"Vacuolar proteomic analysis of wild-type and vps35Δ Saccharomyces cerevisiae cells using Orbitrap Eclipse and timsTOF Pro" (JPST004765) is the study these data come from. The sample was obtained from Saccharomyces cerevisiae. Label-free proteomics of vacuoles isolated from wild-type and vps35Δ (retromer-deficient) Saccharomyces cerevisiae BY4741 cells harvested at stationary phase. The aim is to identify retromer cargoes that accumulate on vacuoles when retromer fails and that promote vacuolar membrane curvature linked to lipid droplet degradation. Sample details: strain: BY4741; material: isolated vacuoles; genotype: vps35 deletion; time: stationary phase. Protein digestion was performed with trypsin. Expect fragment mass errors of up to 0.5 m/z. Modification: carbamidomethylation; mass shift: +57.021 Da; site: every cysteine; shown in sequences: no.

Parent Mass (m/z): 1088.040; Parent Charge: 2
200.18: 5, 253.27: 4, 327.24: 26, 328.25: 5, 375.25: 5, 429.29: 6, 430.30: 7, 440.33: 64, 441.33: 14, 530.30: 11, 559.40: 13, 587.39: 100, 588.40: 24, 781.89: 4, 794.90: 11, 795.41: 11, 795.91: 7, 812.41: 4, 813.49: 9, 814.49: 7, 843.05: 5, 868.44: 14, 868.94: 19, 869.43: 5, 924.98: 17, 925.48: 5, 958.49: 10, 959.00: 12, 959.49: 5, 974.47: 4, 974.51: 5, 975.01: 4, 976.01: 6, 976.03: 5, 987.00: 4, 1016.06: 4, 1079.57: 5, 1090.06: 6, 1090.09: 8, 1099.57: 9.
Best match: NIVLFPEPEESFSRPQSAQ - fairly confident, 90%
Mods: none; Calculated mass: 2174.0644 Da; Bonds covered: 6 of 18; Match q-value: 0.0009; Protein match: cAMP-dependent protein kinase regulatory subunit (BCY1, P07278); Position in protein: 58-76; Neutral mass: 2174.065 Da; Stretches of unproven order: N1-I2, P6-E7, P8-R14, P15-Q19
Fragment annotation:
200.18: 5 <?>, 253.27: 4 <?>, 327.24: 26 <b(3)>, 328.25: 5 <?>, 375.25: 5 <?>, 429.29: 6 <?>, 430.30: 7 <?>, 440.33: 64 <b(4)>, 441.33: 14 <b(4) iso1>, 530.30: 11 <y(5)>, 559.40: 13 <a(5)>, 587.39: 100 <b(5)>, 588.40: 24 <b(5) iso1>, 781.89: 4 <?>, 794.90: 11 <y(14)^2+>, 795.41: 11 <?>, 795.91: 7 <?>, 812.41: 4 <?>, 813.49: 9 <b(7)>, 814.49: 7 <?>, 843.05: 5 <?>, 868.44: 14 <y(15)^2+>, 868.94: 19 <?>, 869.43: 5 <?>, 924.98: 17 <y(16)^2+>, 925.48: 5 <?>, 958.49: 10 <?>, 959.00: 12 <?>, 959.49: 5 <?>, 974.47: 4 <?>, 974.51: 5 <y(17)^2+>, 975.01: 4 <?>, 976.01: 6 <?>, 976.03: 5 <?>, 987.00: 4 <?>, 1016.06: 4 <?>, 1079.57: 5 <?>, 1090.06: 6 <?>, 1090.09: 8 <?>, 1099.57: 9 <?>.